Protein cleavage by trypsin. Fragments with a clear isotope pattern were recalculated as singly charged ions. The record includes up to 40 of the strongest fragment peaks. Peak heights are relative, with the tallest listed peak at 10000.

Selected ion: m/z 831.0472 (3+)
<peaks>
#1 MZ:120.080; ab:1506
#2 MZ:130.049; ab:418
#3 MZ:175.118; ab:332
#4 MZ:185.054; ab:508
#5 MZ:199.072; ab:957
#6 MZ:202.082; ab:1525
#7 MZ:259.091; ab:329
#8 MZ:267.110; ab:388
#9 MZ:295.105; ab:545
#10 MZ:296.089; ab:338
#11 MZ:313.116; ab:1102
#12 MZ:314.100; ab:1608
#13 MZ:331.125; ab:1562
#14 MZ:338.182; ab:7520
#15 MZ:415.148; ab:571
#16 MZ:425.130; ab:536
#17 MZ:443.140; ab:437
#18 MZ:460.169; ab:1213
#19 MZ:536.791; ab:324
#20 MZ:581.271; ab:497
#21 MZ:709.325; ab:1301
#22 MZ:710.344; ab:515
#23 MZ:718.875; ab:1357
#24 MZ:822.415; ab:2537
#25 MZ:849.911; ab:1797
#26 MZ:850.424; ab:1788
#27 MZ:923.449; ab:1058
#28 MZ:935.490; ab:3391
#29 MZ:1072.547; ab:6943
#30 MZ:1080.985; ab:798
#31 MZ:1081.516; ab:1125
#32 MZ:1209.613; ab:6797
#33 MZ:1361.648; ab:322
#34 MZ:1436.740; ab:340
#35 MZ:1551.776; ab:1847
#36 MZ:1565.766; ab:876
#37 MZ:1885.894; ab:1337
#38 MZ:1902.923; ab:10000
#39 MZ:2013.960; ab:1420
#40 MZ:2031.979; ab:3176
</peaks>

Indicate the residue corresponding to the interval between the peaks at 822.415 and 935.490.
That is a gap of 113.075, so it matches leucine or isoleucine (L/I) (residue mass 113.084).

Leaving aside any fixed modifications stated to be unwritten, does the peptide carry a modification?
Yes. The peptide carries the following: acetylation on the N-terminus.

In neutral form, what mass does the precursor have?
M = (m/z − 1.00728) × 3 = 2490.120 Da.

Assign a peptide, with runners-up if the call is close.
[Acetyl]-SSNEEGFFDNIHHLLQQDYR (prob. 99%)

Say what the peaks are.
175.118 (y1), 338.182 (y2), 581.271 (y4), 709.325 (y5), 822.415 (y6), 935.490 (y7), 1072.547 (y8), 536.791 (y8 2+), 1209.613 (y9), 1436.740 (y11), 718.875 (y11 2+), 1551.776 (y12), 849.911 (y13 2+), 923.449 (y14 2+), 1902.923 (y15), 2031.979 (y16), 130.049 (b1), 331.125 (b3), 460.169 (b4), 1885.894 (y15-NH3), 2013.960 (y16-H2O), 199.072 (b2-H2O), 313.116 (b3-H2O), 314.100 (b3-NH3), 443.140 (b4-NH3), 202.082 (internal SN), 259.091 (internal EE), 120.080 (imm(F))

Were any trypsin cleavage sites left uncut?
No missed cleavages.

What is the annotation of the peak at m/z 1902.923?
The peak at m/z 1902.923 is the ion y15, which here means the last 15 residues (GFFDNIHHLLQQDYR), charge 1+.

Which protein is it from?
Uncharacterized protein LOC113505025 (LOC113505025, A0A7E5WRU3, Trichoplusia ni), residues 2 to 21.

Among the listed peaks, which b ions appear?
b1, b3 and b4.